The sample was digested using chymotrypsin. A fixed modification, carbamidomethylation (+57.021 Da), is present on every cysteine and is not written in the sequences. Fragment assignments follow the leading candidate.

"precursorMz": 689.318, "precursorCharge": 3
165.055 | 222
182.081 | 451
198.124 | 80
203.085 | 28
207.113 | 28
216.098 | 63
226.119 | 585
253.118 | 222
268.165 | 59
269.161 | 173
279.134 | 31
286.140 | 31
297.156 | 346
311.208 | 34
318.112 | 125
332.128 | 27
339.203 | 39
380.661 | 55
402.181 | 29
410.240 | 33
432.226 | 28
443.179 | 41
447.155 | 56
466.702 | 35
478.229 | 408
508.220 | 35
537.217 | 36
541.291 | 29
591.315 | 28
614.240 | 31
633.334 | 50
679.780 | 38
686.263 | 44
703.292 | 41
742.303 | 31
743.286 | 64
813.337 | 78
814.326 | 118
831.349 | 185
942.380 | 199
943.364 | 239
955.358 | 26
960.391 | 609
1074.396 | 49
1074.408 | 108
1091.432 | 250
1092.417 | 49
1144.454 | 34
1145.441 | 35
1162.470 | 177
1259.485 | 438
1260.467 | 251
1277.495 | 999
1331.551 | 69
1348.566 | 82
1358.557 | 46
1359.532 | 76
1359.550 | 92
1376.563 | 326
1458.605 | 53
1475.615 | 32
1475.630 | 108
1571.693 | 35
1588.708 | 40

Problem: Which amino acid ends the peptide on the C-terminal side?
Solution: That is tyrosine (Y).

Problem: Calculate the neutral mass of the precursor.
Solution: From (m/z − 1.00728) × 3 we get 2064.932 Da.

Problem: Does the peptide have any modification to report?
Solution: The answer is no.

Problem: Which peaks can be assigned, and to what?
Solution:
| m/z | ion |
|---|---|
| 182.081 | y1 |
| 203.085 | internal-MA |
| 226.119 | internal-PGA |
| 253.118 | y2 |
| 268.165 | internal-LPG |
| 286.140 | internal-ADV |
| 297.156 | internal-PGAA |
| 318.112 | internal-MAD |
| 332.128 | internal-AEM |
| 339.203 | internal-LPGA |
| 380.661 | b8++ |
| 443.179 | b4-NH3 |
| 447.155 | internal-EMAD |
| 478.229 | y5 |
| 537.217 | b11-H2O++ |
| 591.315 | y6 |
| 614.240 | b6-H2O |
| 679.780 | b14-H2O++ |
| 686.263 | b7-NH3 |
| 703.292 | b7 |
| 742.303 | b8-H2O |
| 743.286 | b8-NH3 |
| 813.337 | b9-H2O |
| 814.326 | b9-NH3 |
| 831.349 | b9 |
| 942.380 | b10-H2O |
| 943.364 | b10-NH3 |
| 960.391 | b10 |
| 1074.408 | b11-NH3 |
| 1091.432 | b11 |
| 1144.454 | b12-H2O |
| 1145.441 | b12-NH3 |
| 1162.470 | b12 |
| 1259.485 | b13-H2O |
| 1260.467 | b13-NH3 |
| 1277.495 | b13 |
| 1348.566 | a14 |
| 1358.557 | b14-H2O |
| 1359.532 | b14-NH3 |
| 1376.563 | b14 |
| 1458.605 | b15-NH3 |
| 1475.630 | b15 |
| 1571.693 | b16-NH3 |
| 1588.708 | b16 |

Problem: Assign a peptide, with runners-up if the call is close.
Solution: QGHHGDAGAEMADVVLPGAAY (near certain)

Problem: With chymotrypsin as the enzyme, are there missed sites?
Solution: None present.